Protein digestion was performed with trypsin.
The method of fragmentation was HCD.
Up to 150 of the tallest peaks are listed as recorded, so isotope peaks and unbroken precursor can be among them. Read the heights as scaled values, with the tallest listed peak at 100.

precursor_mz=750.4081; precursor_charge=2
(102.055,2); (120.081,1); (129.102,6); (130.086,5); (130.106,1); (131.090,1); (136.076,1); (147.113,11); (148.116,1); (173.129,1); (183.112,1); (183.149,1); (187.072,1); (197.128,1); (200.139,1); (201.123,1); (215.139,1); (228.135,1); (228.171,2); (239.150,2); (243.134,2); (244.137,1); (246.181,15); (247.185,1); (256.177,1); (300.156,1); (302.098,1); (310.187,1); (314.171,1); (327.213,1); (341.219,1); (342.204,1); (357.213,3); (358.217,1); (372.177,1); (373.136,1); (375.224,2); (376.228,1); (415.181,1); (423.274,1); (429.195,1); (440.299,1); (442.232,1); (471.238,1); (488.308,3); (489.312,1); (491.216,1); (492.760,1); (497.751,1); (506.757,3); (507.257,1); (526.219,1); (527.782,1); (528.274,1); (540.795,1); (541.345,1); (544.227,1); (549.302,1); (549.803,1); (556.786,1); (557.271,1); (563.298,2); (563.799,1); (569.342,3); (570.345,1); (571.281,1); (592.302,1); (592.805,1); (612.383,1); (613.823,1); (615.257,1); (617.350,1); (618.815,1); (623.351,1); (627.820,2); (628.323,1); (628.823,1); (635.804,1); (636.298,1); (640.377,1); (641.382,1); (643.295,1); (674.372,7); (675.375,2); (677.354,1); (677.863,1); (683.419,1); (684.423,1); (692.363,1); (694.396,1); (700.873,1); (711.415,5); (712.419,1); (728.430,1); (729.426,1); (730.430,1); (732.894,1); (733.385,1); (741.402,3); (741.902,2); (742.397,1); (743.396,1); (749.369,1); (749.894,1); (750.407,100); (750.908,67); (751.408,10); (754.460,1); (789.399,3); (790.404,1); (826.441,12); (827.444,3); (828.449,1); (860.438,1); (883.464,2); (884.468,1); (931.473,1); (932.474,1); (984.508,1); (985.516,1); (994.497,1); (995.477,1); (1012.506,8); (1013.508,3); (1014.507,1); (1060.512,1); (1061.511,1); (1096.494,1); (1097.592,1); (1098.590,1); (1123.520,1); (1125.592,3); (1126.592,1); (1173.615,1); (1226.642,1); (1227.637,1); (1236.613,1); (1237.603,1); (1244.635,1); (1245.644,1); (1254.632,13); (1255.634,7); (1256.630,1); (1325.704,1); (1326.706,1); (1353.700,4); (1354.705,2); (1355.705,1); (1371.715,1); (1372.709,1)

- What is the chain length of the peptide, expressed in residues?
  Its length is 14 residues.

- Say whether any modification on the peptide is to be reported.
  Reportable modification: yes; deamidation on N8.

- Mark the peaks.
  * 147.113 = y1 +K
* 246.181 = y2 +V
* 375.224 = y3 +E
* 488.308 = y4 +L
* 617.350 = y5 +E
* 674.372 = y6 +G
* 789.399 = y7 +N(+0.98)
* 860.438 = y8 +A
* 931.473 = y9 +A
* 1060.512 = y10 +E
* 1244.635 = y12 +AL
* 700.873 = y13²⁺ +R
* 256.177 = b2 +VR
* 327.213 = b3 +A
* 440.299 = b4 +L
* 569.342 = b5 +E
* 640.377 = b6 +A
* 711.415 = b7 +A
* 826.441 = b8 +N(+0.98)
* 883.464 = b9 +G
* 442.232 = b9²⁺
* 1012.506 = b10 +E
* 506.757 = b10²⁺
* 1125.592 = b11 +L
* 563.298 = b11²⁺
* 1254.632 = b12 +E
* 627.820 = b12²⁺
* 1353.700 = b13 +V
* 677.354 = b13²⁺
* 129.102 = y1-H2O
* 130.086 = y1-NH3
* 228.171 = y2-H2O
* 357.213 = y3-H2O
* 613.823 = y12-H2O²⁺
* 692.363 = y13-NH3²⁺
* 239.150 = b2-NH3
* 310.187 = b3-NH3
* 423.274 = b4-NH3
* 623.351 = b6-NH3
* 994.497 = b10-H2O
* 995.477 = b10-NH3
* 497.751 = b10-H2O²⁺
* 1236.613 = b12-H2O
* 618.815 = b12-H2O²⁺
* 541.345 = a5
* 612.383 = a6
* 683.419 = a7
* 984.508 = a10
* 1097.592 = a11
* 1226.642 = a12
* 1325.704 = a13
* 741.402 = parent-H2O²⁺
* 750.407 = parent²⁺
* 187.072 = internal AN(+0.98)
* 215.139 = internal LE-CO
* 243.134 = internal LE
* 300.156 = internal GEL
* 302.098 = internal N(+0.98)GE
* 314.171 = internal ALE
* 342.204 = internal LEV
* 372.177 = internal ELE
* 373.136 = internal AN(+0.98)GE
* 415.181 = internal N(+0.98)GEL
* 429.195 = internal GELE
* 102.055 = immonium E
* 130.106 = y1-H2O iso1
* 131.090 = y1-NH3 iso1
* 148.116 = y1 iso1
* 244.137 = internal LE iso1
* 247.185 = y2 iso1
* 358.217 = y3-H2O iso1
* 376.228 = y3 iso1
* 489.312 = y4 iso1
* 507.257 = b10²⁺ iso1
* 563.799 = b11²⁺ iso1
* 570.345 = b5 iso1
* 628.323 = b12²⁺ iso1
* 628.823 = b12²⁺ iso2
* 641.382 = b6 iso1
* 675.375 = y6 iso1
* 684.423 = a7 iso1
* 712.419 = b7 iso1
* 741.902 = parent-H2O²⁺ iso1
* 742.397 = parent-H2O²⁺ iso2
* 750.908 = parent²⁺ iso1
* 751.408 = parent²⁺ iso2
* 790.404 = y7 iso1
* 827.444 = b8 iso1
* 828.449 = b8 iso2
* 884.468 = b9 iso1
* 932.474 = y9 iso1
* 985.516 = a10 iso1
* 1013.508 = b10 iso1
* 1014.507 = b10 iso2
* 1061.511 = y10 iso1
* 1098.590 = a11 iso1
* 1126.592 = b11 iso1
* 1227.637 = a12 iso1
* 1245.644 = y12 iso1
* 1255.634 = b12 iso1
* 1256.630 = b12 iso2
* 1326.706 = a13 iso1
* 1354.705 = b13 iso1
* 1355.705 = b13 iso2

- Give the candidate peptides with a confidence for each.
  VRALEAAN(+0.98)GELEVK
Assignment confidence: confident

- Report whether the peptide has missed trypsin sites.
  1, located after R2.

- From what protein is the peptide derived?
  Keratin, type I cytoskeletal 19 (KRT19, P08727), residues 98 to 111.

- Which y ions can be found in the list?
  y1, y2, y3, y4, y5, y6, y7, y8, y9, y10, y12 and y13.